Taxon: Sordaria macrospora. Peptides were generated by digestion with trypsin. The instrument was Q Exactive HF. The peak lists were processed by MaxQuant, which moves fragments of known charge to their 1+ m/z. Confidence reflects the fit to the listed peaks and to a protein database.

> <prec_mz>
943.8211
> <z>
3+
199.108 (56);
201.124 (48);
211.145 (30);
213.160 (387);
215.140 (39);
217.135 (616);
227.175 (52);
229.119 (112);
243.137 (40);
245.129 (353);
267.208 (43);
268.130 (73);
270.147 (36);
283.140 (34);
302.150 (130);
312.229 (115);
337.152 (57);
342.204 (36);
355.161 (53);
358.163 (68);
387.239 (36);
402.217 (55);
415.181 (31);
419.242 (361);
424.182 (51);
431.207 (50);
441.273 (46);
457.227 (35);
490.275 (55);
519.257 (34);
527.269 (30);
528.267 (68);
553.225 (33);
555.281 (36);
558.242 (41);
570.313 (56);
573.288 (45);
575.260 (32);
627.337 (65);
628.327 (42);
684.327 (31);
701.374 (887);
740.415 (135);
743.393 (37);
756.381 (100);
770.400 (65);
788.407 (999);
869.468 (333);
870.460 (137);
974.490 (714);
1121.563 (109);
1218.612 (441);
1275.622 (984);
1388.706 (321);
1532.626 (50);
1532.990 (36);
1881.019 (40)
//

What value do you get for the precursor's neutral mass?
Mass (neutral) 2828.441 Da, computed as (m/z − 1.00728) × 3.

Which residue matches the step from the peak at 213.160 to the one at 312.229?
With a residue mass of 99.068, valine (V) matches the gap of 99.069.

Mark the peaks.
419.24 y3 | 490.28 y4 | 701.37 y6 | 788.41 y7 | 974.49 y8 | 1121.56 y9 | 1218.61 y10 | 1275.62 y11 | 1388.71 y12 | 213.16 b2 | 312.23 b3 | 441.27 b4 | 570.31 b5 | 627.34 b6 | 740.42 b7 | 869.47 b8 | 402.22 y3-NH3 | 770.40 y7-H2O | 199.11 int(PT) | 201.12 int(SI) | 215.14 int(LE-CO) | 217.14 int(PF-CO) | 227.18 int(IL) | 229.12 int(VE) | 243.14 int(LE) | 245.13 int(PF) | 283.14 int(PNA) | 302.15 int(GPF) | 358.16 int(VEE) | 415.18 int(VEEG) | 431.21 int(PFW) | 457.23 int(VVEE) | 573.29 int(PTSSSI)

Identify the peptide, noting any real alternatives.
IVVEEGLEPTSSSILGPFWSPNAPFR (0.99)

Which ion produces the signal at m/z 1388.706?
The m/z 1388.706 peak is y12, meaning the last 12 residues (LGPFWSPNAPFR), charge 1+.

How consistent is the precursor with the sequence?
The error is +1.1 ppm, given a calculated m/z of 943.8201.

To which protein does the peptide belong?
Catechol dioxygenase (SMACR_00655, A0A8S8ZV27), residues 95 to 120.

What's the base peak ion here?
m/z 788.407 corresponds to y7, i.e. the last 7 residues (SPNAPFR), charge 1+.